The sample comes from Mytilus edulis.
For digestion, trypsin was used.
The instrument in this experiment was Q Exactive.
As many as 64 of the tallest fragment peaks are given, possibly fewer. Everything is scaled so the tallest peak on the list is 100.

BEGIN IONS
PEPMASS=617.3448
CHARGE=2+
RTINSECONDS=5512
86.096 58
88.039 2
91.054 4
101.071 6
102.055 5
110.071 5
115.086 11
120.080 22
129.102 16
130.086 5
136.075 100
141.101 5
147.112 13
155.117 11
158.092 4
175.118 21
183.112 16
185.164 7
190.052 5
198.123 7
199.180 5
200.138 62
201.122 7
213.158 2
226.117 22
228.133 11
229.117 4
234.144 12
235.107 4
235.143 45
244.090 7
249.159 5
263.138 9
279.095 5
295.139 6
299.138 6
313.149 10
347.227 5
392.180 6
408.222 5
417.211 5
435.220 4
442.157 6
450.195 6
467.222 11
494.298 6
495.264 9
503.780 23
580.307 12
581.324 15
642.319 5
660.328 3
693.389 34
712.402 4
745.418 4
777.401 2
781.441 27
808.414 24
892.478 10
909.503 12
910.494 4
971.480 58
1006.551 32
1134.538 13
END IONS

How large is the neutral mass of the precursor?
Neutral mass: 1232.675 Da; formula: (m/z − 1.00728) × 2.

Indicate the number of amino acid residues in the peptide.
11 residues long.

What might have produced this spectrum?
NLPQSISFLSK
Match probability: 0.99

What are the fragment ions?
a2 200.138, imm. L/I 86.096, y9 1006.551, y7 781.441, y9 2+ 503.780, imm. F 120.080, y1-H2O 129.102, y5 581.324, y1 147.112, y2 234.144, y8 909.503, b2 228.133, y8-NH3 892.478, int(PQS) 313.149, y9-NH3 2+ 495.264, y4 494.298, int(PQS-H2O) 295.139, imm. Q 101.071, y1-NH3 130.086, y3 347.227, int(SISF) 435.220, int(PQSISF) 660.328
Further peaks fit a co-eluting peptide: VYYDLIYER, 2+, precursor 617.31. Ions: y1 175.118, b2 263.138, y3 467.222, y4 580.307, y5 693.389, y6 808.414, y7 971.480, y8 1134.538